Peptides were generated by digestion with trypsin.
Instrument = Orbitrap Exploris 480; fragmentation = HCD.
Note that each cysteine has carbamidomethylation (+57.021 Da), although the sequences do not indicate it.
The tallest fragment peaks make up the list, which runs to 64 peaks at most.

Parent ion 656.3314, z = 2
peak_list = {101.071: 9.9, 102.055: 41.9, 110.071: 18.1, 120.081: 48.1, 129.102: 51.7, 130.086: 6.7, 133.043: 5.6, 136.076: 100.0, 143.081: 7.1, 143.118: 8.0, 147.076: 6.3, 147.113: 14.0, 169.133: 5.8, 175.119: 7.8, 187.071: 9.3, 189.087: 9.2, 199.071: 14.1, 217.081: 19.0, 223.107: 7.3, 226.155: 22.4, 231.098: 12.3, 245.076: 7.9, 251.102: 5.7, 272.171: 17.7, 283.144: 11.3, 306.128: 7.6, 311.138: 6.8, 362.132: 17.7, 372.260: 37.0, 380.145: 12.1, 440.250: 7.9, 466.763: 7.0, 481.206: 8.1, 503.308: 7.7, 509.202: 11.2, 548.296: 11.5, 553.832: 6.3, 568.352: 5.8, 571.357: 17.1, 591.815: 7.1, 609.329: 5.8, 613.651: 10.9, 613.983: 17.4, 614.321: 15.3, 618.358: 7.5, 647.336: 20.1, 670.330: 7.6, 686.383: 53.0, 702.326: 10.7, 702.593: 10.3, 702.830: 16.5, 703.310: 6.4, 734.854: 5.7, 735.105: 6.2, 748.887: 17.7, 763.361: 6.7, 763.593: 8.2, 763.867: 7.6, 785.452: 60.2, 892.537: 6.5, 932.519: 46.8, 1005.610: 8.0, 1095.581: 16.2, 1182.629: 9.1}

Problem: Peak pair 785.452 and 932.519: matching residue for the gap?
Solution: Gap of 147.067 observed, consistent with residue mass 147.068 for phenylalanine (F).

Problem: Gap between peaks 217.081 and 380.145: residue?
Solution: The peaks are 163.064 apart, matching tyrosine (Y) with residue mass 163.063.

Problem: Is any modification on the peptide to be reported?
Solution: No, none to report.

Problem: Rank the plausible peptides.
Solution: ESYFVDAQPKK
Assignment confidence: 99%

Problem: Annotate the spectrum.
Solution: immonium Q = 101.071; a1 = 102.055; immonium F = 120.081; y1-H2O = 129.102; y1-NH3 = 130.086; immonium Y = 136.076; y1 = 147.113; internal DA = 187.071; a2 = 189.087; b2-H2O = 199.071; b2 = 217.081; internal SY-CO = 223.107; internal SY = 251.102; internal YF-CO = 283.144; internal YF = 311.138; b3-H2O = 362.132; y3 = 372.260; b3 = 380.145; y8++ = 466.763; b4-H2O = 509.202; y9++ = 548.296; y5 = 571.357; y10++ = 591.815; y6 = 686.383; y7 = 785.452; y8 = 932.519; y9 = 1095.581
Probable second peptide in the scan: KPDVKPVQITEG (2+, m/z 655.87): b2 = 226.155; y3 = 306.128; b4 = 440.250; b9 = 1005.610; y11 = 1182.629